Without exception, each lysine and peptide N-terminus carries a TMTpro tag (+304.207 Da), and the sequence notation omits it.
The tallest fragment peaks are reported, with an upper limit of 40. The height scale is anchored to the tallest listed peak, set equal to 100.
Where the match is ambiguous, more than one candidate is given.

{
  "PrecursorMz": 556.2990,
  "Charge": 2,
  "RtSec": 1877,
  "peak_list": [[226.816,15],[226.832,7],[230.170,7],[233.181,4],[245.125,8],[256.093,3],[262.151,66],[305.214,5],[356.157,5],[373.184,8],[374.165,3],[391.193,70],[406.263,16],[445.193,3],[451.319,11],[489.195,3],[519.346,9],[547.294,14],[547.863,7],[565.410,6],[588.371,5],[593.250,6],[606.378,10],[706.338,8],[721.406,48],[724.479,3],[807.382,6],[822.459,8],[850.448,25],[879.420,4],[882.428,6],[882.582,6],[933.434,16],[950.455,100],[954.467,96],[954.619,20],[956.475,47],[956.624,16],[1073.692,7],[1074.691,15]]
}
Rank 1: TLSDESR 0.99
Modifications: only the fixed ones
Elemental formula: C39[13C]7H79N11[15N]2O18
Calculated mass: 1110.5842 Da
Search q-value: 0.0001
Observed mass: 1110.583 Da
Order not fixed by the main ion series: S6-R7
Annotation: {"y2-NH3": 245.13, "y2": 262.15, "tag ion": 305.21, "y3-H2O": 373.18, "y3-NH3": 374.17, "y3": 391.19, "b1": 406.26, "int. LSDE": 445.19, "y4-NH3": 489.20, "b2": 519.35, "parent-H2O++": 547.29, "b3-H2O": 588.37, "y5": 593.25, "b3": 606.38, "y6": 706.34, "b4": 721.41, "b5": 850.45}

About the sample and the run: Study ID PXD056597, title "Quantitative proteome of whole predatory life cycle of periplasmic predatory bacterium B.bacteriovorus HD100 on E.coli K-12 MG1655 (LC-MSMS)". Sample origin: Bdellovibrio bacteriovorus HD100. Sample conditions: strain: HD100 and K-12 MG1655; material: cell pellet; genotype: wild type; medium: Ca/HEPES buffer. Protein digestion was performed with trypsin. Spectrometer: Orbitrap Fusion Lumos.